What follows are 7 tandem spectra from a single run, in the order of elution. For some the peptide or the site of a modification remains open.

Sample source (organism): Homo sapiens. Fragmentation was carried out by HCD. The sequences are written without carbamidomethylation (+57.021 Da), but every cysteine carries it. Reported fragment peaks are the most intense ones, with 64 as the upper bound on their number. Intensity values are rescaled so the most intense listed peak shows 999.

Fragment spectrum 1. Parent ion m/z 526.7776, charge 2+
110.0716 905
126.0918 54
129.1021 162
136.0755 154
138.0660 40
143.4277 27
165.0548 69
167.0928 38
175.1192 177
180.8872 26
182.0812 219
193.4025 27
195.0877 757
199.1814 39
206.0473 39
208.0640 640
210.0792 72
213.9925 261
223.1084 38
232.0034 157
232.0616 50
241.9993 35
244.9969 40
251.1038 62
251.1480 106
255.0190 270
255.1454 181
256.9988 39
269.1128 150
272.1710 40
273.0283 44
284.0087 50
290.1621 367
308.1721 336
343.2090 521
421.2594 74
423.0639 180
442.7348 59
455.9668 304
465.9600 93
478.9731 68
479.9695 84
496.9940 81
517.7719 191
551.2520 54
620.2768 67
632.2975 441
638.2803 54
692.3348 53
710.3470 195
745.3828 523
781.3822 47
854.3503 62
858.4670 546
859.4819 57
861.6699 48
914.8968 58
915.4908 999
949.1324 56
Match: HGLLSSDAPR [0.99]
Assignments: {"y9": 915.4908, "imm. H": 110.0716, "b2": 195.0877, "y8": 858.4670, "y7": 745.3828, "y3": 343.2090, "y6": 632.2975, "b3-H2O": 290.1621, "b3": 308.1721, "b7": 710.3470, "parent-H2O^2": 517.7719, "y2-NH3": 255.1454, "y1": 175.1192, "b4": 421.2594, "b7-H2O": 692.3348, "b8": 781.3822, "y2": 272.1710, "a2": 167.0928}

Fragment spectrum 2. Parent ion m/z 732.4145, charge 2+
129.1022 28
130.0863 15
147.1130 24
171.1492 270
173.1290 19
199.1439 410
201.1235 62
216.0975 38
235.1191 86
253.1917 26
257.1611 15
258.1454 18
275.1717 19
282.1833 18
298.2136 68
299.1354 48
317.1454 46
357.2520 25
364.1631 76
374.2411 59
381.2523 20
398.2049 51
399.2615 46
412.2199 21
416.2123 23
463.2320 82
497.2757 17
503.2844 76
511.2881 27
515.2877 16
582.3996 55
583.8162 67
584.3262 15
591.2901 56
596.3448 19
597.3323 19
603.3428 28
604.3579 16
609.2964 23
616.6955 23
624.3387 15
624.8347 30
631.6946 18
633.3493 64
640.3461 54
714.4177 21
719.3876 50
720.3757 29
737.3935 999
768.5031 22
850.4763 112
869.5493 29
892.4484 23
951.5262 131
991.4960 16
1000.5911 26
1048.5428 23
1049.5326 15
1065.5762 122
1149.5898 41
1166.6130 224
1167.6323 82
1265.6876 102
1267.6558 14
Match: VVVTNTIPHEVQK [0.99]
Assignments: {"y6": 737.3935, "b2": 199.1439, "a2": 171.1492, "y10": 1166.6130, "y8": 951.5262, "y9": 1065.5762, "y7": 850.4763, "y11": 1265.6876, "int PH": 235.1191, "int PHEV": 463.2320, "y4": 503.2844, "int PHE": 364.1631, "b3": 298.2136, "y10^2": 583.8162, "y11^2": 633.3493, "int VT": 201.1235, "y3": 374.2411, "int PHEVQ": 591.2901, "y5": 640.3461, "y6-H2O": 719.3876, "int TNT-H2O": 299.1354, "int TNT": 317.1454, "b4": 399.2615, "y10-NH3": 1149.5898, "int TN": 216.0975, "y11-NH3^2": 624.8347, "y6-NH3": 720.3757, "y1-H2O": 129.1022, "y1": 147.1130, "int VTNT": 416.2123, "y9-NH3": 1048.5428, "b4-H2O": 381.2523, "b6-H2O": 596.3448, "y2": 275.1717, "b6-NH3": 597.3323, "int VT-CO": 173.1290, "y2-NH3": 258.1454, "y2-H2O": 257.1611, "y1-NH3": 130.0863, "y11-H2O^2": 624.3387}

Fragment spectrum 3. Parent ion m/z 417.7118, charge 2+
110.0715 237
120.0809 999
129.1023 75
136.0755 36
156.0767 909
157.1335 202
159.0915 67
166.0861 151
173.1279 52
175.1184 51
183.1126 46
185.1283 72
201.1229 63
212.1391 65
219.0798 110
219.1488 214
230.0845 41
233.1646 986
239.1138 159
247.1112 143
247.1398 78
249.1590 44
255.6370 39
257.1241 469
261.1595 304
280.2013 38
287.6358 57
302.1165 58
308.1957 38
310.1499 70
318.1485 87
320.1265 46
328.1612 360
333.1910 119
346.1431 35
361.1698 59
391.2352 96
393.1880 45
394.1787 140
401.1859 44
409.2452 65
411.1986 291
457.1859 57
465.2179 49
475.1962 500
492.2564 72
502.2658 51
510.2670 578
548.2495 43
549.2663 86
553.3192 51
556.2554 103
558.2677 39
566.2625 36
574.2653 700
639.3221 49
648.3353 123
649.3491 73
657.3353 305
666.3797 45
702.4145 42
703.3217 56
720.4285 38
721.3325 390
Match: IFVM[Oxidation]ATH [0.99]
Assignments: {"imm. F": 120.0809, "a2": 233.1646, "y1": 156.0767, "y5": 574.2653, "y5-CH4SO": 510.2670, "y4": 475.1962, "y2": 257.1241, "y6": 721.3325, "y3": 328.1612, "y6-CH4SO": 657.3353, "b2": 261.1595, "y4-CH4SO": 411.1986, "imm. H": 110.0715, "y2-H2O": 239.1138, "int VM[Oxidation]": 247.1112, "int FVM[Oxidation]": 394.1787, "int M[Oxidation]A": 219.0798, "y5-H2O": 556.2554, "int VM[Oxidation]A": 318.1485, "y3-H2O": 310.1499, "y6^2": 361.1698, "int M[Oxidation]AT-H2O": 302.1165, "y4-H2O": 457.1859, "y5^2": 287.6358, "y6-H2O": 703.3217, "int FVM[Oxidation]A": 465.2179, "int M[Oxidation]AT": 320.1265, "y5-CH4SO^2": 255.6370}

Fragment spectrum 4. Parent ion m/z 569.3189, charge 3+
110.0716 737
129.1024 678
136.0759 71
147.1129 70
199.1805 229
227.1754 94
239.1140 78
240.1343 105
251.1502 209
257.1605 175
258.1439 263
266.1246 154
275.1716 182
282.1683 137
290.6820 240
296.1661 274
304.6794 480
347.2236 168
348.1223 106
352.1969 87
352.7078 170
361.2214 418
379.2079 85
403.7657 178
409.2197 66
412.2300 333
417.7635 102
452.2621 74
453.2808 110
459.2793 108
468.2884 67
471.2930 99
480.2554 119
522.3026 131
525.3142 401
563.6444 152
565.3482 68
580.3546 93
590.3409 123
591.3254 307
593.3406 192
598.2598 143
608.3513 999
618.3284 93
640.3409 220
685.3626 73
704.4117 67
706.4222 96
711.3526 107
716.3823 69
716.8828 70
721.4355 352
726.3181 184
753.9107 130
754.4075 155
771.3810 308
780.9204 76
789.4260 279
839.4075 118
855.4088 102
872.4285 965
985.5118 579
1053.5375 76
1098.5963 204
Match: KAGLTHLITMDLHQK [0.50] / KAGLTHIITMDLHQK [0.50]
Leucine and isoleucine cannot be told apart here.
Assignments under the best match: {"b6": 608.3513, "y7": 872.4285, "imm. H": 110.0716, "y1-H2O": 129.1024, "y8": 985.5118, "b6^2": 304.6794, "b7^2": 361.2214, "y4": 525.3142, "b7": 721.4355, "y3": 412.2300, "y6": 771.3810, "b11^2": 591.3254, "y14^2": 789.4260, "b6-NH3^2": 296.1661, "y2-NH3": 258.1439, "int LI-CO": 199.1805, "y5": 640.3409, "int HL": 251.1502, "y9": 1098.5963, "y2": 275.1716, "b3": 257.1605, "b7-NH3^2": 352.7078, "y13^2 M+1": 754.4075, "int HQ": 266.1246, "parent-NH3^3": 563.6444, "y13^2": 753.9107, "b6-H2O": 590.3409, "b5-H2O": 453.2808, "b9-H2O^2": 459.2793, "int TMD": 348.1223, "b3-NH3": 240.1343, "y7-NH3": 855.4088, "b8^2": 417.7635, "b5": 471.2930, "int LI": 227.1754, "a6": 580.3546, "y10^2": 618.3284, "int LTH": 352.1969, "int LHQ": 379.2079, "int TH": 239.1140, "y14-NH3^2": 780.9204, "y12-NH3^2": 716.8828, "y1": 147.1129, "b7-NH3": 704.4117, "b9^2": 468.2884, "int GLTH": 409.2197}

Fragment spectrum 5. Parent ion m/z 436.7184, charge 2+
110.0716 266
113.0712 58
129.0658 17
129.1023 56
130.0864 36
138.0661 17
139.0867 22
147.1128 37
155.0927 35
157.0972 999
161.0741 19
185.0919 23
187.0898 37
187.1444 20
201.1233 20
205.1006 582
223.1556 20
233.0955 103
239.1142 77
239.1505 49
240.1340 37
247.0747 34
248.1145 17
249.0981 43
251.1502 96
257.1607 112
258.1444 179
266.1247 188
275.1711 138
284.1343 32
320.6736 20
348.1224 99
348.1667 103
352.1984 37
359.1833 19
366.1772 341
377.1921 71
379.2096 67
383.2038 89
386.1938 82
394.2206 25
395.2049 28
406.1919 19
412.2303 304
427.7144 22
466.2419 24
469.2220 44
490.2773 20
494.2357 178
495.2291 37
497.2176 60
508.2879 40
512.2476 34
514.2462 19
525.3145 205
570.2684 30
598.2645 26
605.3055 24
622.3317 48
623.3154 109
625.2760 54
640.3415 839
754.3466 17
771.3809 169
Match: TMDLHQK [0.99]
Assignments: {"y5": 640.3415, "a2": 205.1006, "int DLH": 366.1772, "y3": 412.2303, "imm. H": 110.0716, "y4": 525.3145, "int HQ": 266.1247, "y2-NH3": 258.1444, "int DLHQ": 494.2357, "y6": 771.3809, "y2": 275.1711, "y2-H2O": 257.1607, "y5-NH3": 623.3154, "b2": 233.0955, "b3": 348.1224, "int LH": 251.1502, "y6^2": 386.1938, "y6-H2O^2": 377.1921, "int LHQ": 379.2096, "int MDLH": 497.2176, "y1-H2O": 129.1023, "y5-H2O": 622.3317, "y4-NH3": 508.2879, "y1": 147.1128, "y1-NH3": 130.0864, "int MD": 247.0747, "a5": 570.2684, "y3-NH3": 395.2049, "b5": 598.2645, "y3-H2O": 394.2206, "parent-H2O^2": 427.7144, "y5^2": 320.6736, "int LH-CO": 223.1556}

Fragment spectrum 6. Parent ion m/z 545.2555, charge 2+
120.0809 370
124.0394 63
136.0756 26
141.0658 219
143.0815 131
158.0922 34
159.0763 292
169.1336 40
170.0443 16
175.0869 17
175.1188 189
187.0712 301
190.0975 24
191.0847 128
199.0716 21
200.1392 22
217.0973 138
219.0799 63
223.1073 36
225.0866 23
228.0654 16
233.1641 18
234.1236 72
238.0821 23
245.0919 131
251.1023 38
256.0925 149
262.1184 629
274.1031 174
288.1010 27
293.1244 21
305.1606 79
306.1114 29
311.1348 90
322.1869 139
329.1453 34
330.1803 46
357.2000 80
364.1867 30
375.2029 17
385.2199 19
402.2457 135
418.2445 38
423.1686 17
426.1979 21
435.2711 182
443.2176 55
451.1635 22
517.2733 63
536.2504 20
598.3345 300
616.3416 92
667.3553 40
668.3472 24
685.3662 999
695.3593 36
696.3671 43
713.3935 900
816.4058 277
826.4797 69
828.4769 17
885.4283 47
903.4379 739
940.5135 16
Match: GESMSYLFR [0.99]
Assignments: {"y5": 685.3662, "y7": 903.4379, "imm. F": 120.0809, "b2": 187.0712, "y4": 598.3345, "a2": 159.0763, "y6": 816.4058, "y1": 175.1188, "y3": 435.2711, "b3": 274.1031, "b3-H2O": 256.0925, "y2": 322.1869, "int SM-CO": 191.0847, "y2-NH3": 305.1606, "int SM": 219.0799, "y7-H2O^2": 443.2176, "y7-H2O": 885.4283, "y5-H2O": 667.3553, "int SY": 251.1023, "y3-NH3": 418.2445, "int SY-CO": 223.1073, "y1-NH3": 158.0922, "int SYL": 364.1867, "int SMS": 306.1114, "int SMS-H2O": 288.1010, "imm. Y": 136.0756, "parent-H2O^2": 536.2504}
Further peaks fit a co-eluting peptide: FNIPVDNLR (2+, m/z 544.30): b2 262.1184, b3 375.2029, y3 402.2457, y4 517.2733, y5 616.3416, y6 713.3935, y7 826.4797

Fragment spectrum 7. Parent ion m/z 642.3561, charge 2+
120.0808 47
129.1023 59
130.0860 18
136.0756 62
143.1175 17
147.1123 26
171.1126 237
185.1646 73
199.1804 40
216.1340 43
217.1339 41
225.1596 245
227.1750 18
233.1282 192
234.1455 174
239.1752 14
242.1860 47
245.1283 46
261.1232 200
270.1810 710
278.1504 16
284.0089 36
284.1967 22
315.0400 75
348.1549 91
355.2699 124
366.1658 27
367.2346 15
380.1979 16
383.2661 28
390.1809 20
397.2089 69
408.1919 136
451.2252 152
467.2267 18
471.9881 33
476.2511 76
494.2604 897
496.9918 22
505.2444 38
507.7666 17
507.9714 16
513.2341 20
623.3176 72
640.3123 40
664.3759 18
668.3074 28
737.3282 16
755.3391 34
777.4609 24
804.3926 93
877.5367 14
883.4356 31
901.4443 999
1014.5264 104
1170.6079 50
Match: IGVIPYFPYSK [0.99]
Assignments: {"y7": 901.4443, "y4": 494.2604, "b3": 270.1810, "b2": 171.1126, "int PY": 261.1232, "int PY-CO": 233.1282, "y2": 234.1455, "y7^2": 451.2252, "int PYF": 408.1919, "a4": 355.2699, "y8": 1014.5264, "y6": 804.3926, "int PYS": 348.1549, "y4-H2O": 476.2511, "y5-H2O": 623.3176, "y3": 397.2089, "imm. Y": 136.0756, "y1-H2O": 129.1023, "y10": 1170.6079, "imm. F": 120.0808, "a3": 242.1860, "int FP": 245.1283, "y2-H2O": 216.1340, "int FP-CO": 217.1339, "int PYFP": 505.2444, "int PYFPYS": 755.3391, "y7-H2O": 883.4356, "int PYFPY": 668.3074, "b4": 383.2661, "y1": 147.1123, "y1-NH3": 130.0860, "y8^2": 507.7666, "a2": 143.1175, "int GVIP": 367.2346}